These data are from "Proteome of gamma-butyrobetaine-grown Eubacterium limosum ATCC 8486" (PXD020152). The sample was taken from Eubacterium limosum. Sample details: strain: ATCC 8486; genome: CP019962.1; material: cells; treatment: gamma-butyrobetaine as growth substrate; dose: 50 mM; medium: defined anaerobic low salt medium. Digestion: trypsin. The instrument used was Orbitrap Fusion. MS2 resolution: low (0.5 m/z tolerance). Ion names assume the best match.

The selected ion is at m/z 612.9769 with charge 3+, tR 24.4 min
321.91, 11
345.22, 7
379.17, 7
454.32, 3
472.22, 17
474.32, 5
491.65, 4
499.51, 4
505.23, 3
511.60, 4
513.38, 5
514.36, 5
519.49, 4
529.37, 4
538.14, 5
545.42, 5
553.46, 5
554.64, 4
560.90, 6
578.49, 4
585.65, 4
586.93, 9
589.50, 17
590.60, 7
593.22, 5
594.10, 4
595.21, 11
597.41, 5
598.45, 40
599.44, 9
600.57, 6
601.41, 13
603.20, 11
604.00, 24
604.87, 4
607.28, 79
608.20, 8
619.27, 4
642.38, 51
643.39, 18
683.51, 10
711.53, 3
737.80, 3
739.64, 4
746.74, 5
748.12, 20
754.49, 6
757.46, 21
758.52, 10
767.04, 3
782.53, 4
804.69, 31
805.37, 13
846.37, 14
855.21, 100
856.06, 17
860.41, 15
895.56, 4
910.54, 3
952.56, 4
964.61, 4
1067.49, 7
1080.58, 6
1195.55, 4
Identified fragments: 345.22 (y3 +AVR); 474.32 (y4 +E); 545.42 (y5 +A); 642.38 (y6 +P); 321.91 (y6²⁺); 757.46 (y7 +D); 553.46 (y10²⁺ +YGK); 683.51 (y12²⁺ +EM); 748.12 (y13²⁺ +E); 804.69 (y14²⁺ +I); 855.21 (y15²⁺ +T); 601.41 (b5); 895.56 (b7 +MY); 952.56 (b8 +G); 1080.58 (b9 +K); 1195.55 (b10 +D); 598.45 (b10²⁺); 782.53 (b14²⁺); 454.32 (b4-H2O); 589.50 (b10-H2O²⁺); 472.22 (b4 or y9²⁺); 607.28 (parent-H2O³⁺); 643.39 (y6+i); 758.52 (y7+i)
Rank 1: KTIEEMYGKDPAEAVR
Posterior probability: 0.99
PTMs: none
Elemental formula: C79H129N21O27S
Intensity explained: 65%
Bonds covered: 14 of 15
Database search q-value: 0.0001
From protein: Triosephosphate isomerase (tpiA, A0AAC9QR18)
Location: 190-205
Organism: Eubacterium limosum
Precursor neutral mass: 1835.909 Da
Residues whose order the peaks leave open: V15-R16